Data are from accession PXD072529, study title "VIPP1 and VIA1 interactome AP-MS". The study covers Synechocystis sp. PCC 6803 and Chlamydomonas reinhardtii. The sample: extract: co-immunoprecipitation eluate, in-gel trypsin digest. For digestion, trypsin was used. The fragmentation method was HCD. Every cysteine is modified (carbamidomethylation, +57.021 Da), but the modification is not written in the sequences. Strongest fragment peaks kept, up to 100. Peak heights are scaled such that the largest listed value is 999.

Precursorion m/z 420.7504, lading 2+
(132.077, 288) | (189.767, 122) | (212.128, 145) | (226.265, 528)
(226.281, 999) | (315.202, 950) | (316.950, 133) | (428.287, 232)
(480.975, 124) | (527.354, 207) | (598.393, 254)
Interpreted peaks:
315.202  y3
598.393  y6
428.287  y4
527.354  y5
Peptide call: NQAVLPAK, very strong, 99%
PTMs: none
Formula: C37H65N11O11
Precursor mass error: -0.3 ppm
Share of listed intensity explained: 41%
From protein: Nucleolar GTP-binding protein 1 (CHLRE_10g459500v5, A0A2K3DBT0)
Position in protein: 539-546
Organism: Chlamydomonas reinhardtii
Precursor neutral mass: 839.486 Da
Order not shown by the fragments: N1-Q2, P6-K8